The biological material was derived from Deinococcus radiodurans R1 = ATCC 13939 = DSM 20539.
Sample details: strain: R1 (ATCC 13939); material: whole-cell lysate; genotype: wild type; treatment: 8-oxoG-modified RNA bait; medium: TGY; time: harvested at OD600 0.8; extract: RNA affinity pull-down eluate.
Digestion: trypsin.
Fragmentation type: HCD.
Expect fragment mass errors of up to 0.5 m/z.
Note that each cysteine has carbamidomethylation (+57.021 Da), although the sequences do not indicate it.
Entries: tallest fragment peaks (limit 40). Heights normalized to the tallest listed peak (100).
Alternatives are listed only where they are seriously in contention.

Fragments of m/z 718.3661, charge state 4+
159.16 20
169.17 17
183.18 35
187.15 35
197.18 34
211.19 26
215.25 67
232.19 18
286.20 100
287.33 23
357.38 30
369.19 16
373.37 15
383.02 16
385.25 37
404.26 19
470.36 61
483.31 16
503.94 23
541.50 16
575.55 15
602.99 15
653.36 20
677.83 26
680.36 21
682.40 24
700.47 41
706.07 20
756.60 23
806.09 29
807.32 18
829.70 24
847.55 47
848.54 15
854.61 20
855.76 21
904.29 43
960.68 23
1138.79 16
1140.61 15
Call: TLAVPLSGDPLPVVTGAFEAQHEHGDGR (very high, 99%)
Mods: none
Chemical formula: C126H196N36O41
Error: -0.2 ppm
Matched intensity: 57%
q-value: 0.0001
From protein: Phosphosugar isomerase (DR_1852, Q9RTB3)
Residues: 217-244
Organism: Deinococcus radiodurans
Peak labels:
  187.15 a2
  197.18 b2-H2O
  215.25 b2
  232.19 y2
  286.20 b3
  385.25 b4
  404.26 y4
  503.94 y9^2+
  602.99 y17^3+
  653.36 y6-NH3
  680.36 b14^2+
  682.40 b7
  706.07 y13^2+
  756.60 y14^2+
  806.09 y15^2+
  829.70 y24^3+
  854.61 b9
  855.76 y16^2+
  904.29 y17^2+
  960.68 y18^2+
  1138.79 y22^2+